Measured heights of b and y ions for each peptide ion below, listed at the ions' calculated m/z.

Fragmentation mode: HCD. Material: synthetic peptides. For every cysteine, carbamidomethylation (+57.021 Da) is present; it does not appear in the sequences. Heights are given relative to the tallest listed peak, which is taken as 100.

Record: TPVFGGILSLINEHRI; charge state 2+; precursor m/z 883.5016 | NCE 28
199.108: 31 (b2) | 288.203: 12 (y2) | 298.176: 67 (b3) | 425.262: 35 (y3) | 445.245: 45 (b4) |
502.266: 19 (b5) | 554.305: 17 (y4) | 559.287: 21 (b6) | 661.383: 14 (y12(2+)) | 668.347: 49 (y5) |
672.372: 51 (b7) | 734.917: 85 (y13(2+)) | 781.432: 46 (y6) | 784.451: 37 (y14(2+)) | 785.456: 29 (b8) |
817.954: 54 (b15(2+)) | 832.978: 67 (y15(2+)) | 872.488: 17 (b9) | 894.516: 33 (y7) | 981.548: 88 (y8) |
1094.632: 100 (y9) | 1098.656: 12 (b11) | 1207.716: 19 (y10) | 1264.737: 42 (y11) | 1321.759: 89 (y12) |
1468.827: 53 (y13) | 1567.896: 12 (y14)

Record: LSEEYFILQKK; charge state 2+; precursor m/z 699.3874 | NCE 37
147.113: 25 (y1) | 201.123: 44 (b2) | 275.208: 70 (y2) | 330.166: 12 (b3) | 388.755: 3 (y6(2+)) |
403.266: 48 (y3) | 459.209: 15 (b4) | 470.287: 7 (y7(2+)) | 516.350: 100 (y4) | 534.808: 4 (y8(2+)) |
599.329: 3 (y9(2+)) | 622.272: 5 (b5) | 629.434: 55 (y5) | 642.845: 6 (y10(2+)) | 769.340: 9 (b6) |
776.503: 60 (y6) | 882.424: 2 (b7) | 939.566: 43 (y7) | 1068.609: 22 (y8) | 1197.651: 10 (y9) |
1284.683: 16 (y10)

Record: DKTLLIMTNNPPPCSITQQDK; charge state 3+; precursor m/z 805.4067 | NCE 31
147.113: 17 (y1) | 173.092: 3 (b3(2+)) | 244.129: 10 (b2) | 262.140: 10 (y2) | 345.177: 7 (b3) |
390.198: 5 (y3) | 458.261: 9 (b4) | 518.257: 5 (y4) | 538.756: 22 (y9(2+)) | 571.345: 19 (b5) |
572.805: 7 (b10(2+)) | 587.282: 78 (y10(2+)) | 619.305: 18 (y5) | 635.808: 100 (y11(2+)) | 684.429: 26 (b6) |
732.389: 10 (y6) | 815.470: 7 (b7) | 819.421: 15 (y7) | 979.451: 12 (y8) | 1076.504: 53 (y9) |
1144.603: 25 (b10) | 1173.557: 62 (y10) | 1270.610: 24 (y11)

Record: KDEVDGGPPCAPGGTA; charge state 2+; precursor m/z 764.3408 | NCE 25
191.103: 6 (y2) | 244.129: 2 (b2) | 248.124: 2 (y3) | 305.146: 1 (y4) | 373.172: 2 (b3) |
399.685: 1 (b8(2+)) | 402.198: 100 (y5) | 448.211: 1 (b9(2+)) | 472.240: 6 (b4) | 473.235: 15 (y6) |
528.227: 1 (b10(2+)) | 563.745: 3 (b11(2+)) | 587.267: 8 (b5) | 612.272: 2 (b12(2+)) | 633.266: 2 (y7) |
640.782: 2 (b13(2+)) | 644.289: 3 (b6) | 669.293: 4 (b14(2+)) | 701.310: 15 (b7) | 719.817: 11 (b15(2+)) |
730.319: 4 (y8) | 798.363: 4 (b8) | 827.372: 14 (y9) | 884.393: 2 (y10) | 895.416: 2 (b9) |
941.415: 3 (y11) | 1055.446: 9 (b10) | 1056.442: 4 (y12) | 1126.483: 56 (b11) | 1155.510: 1 (y13) |
1280.558: 1 (b13) | 1337.579: 2 (b14)

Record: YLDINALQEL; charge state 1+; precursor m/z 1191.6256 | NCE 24
132.102: 1 (y1) | 261.145: 1 (y2) | 277.155: 1 (b2) | 389.203: 14 (y3) | 392.182: 9 (b3) |
502.287: 7 (y4) | 505.266: 8 (b4) | 573.324: 11 (y5) | 619.309: 19 (b5) | 687.367: 30 (y6) |
690.346: 100 (b6) | 800.451: 8 (y7) | 803.430: 84 (b7) | 915.478: 9 (y8) | 931.488: 67 (b8) |
1060.531: 89 (b9)

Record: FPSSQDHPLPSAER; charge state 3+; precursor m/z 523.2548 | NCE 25
175.119: 14 (y1) | 245.128: 14 (b2) | 280.145: 4 (y5(2+)) | 385.214: 12 (y7(2+)) | 400.172: 3 (b7(2+)) |
453.743: 3 (y8(2+)) | 505.241: 32 (b9(2+)) | 511.257: 13 (y9(2+)) | 559.283: 61 (y5) | 575.286: 4 (y10(2+)) |
618.802: 15 (y11(2+)) | 662.318: 100 (y12(2+)) | 710.844: 85 (y13(2+)) | 769.420: 18 (y7) | 799.337: 15 (b7)

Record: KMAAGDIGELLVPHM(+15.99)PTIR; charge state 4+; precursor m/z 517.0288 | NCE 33
175.119: 4 (y1) | 260.143: 1 (b2) | 287.636: 1 (b6(2+)) | 317.173: 1 (y5(2+)) | 331.180: 3 (b3) |
372.689: 1 (b8(2+)) | 385.703: 27 (y6(2+)) | 434.229: 100 (y7(2+)) | 437.210: 1 (b9(2+)) | 459.238: 5 (b5) |
483.763: 17 (y8(2+)) | 486.303: 21 (y4) | 540.305: 6 (y9(2+)) | 574.265: 67 (b6) | 596.847: 5 (y10(2+)) |
633.339: 14 (y5) | 648.355: 1 (b13(2+)) | 661.368: 1 (y11(2+)) | 687.349: 9 (b7) | 689.879: 3 (y12(2+)) |
744.371: 10 (b8) | 770.398: 5 (y6) | 867.451: 47 (y7) | 873.413: 17 (b9) | 966.519: 5 (y8) |
986.498: 4 (b10) | 1079.603: 1 (y9) | 1099.582: 1 (b11)